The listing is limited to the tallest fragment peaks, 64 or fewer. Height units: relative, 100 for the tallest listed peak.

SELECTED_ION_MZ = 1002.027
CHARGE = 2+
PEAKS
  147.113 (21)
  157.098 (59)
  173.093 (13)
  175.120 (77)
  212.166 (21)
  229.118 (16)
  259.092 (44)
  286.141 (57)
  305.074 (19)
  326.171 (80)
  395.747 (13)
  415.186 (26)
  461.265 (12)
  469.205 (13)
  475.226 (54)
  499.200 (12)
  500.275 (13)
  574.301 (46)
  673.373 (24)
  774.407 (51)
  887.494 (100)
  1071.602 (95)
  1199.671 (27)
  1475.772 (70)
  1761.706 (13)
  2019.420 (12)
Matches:
#1 GVEEIFEQAILTVVANDR 0.99
Molecular formula: C88H143N23O30
Bond coverage: 12 of 17
Source protein: RHO1 protein (SMACR_08281, A0A8S8ZMJ0)
Position in protein: 256-273
Precursor neutral mass: 2002.039 Da
Residues the ladder does not order: G1-V2, F6-E7, A9-I10, A15-D17
Peak identities:
| m/z | ion |
|---|---|
| 175.12 | y1 |
| 475.23 | y4 |
| 574.30 | y5 |
| 673.37 | y6 |
| 774.41 | y7 |
| 887.49 | y8 |
| 1071.60 | y10 |
| 1199.67 | y11 |
| 1475.77 | y13 |
| 157.10 | b2 |
| 286.14 | b3 |
| 415.19 | b4 |
| 229.12 | int. VE |
| 259.09 | int. EE |

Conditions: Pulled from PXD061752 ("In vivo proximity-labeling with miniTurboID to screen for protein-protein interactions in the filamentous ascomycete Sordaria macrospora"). Sampled organism(s): Sordaria macrospora. Sample details: material: mycelium, biotin affinity-enriched proteins; medium: Biomalt maize medium. The digestion used trypsin. The instrument was Q Exactive HF. Fragment m/z values are singly charged equivalents where a charge could be assigned, and as recorded otherwise.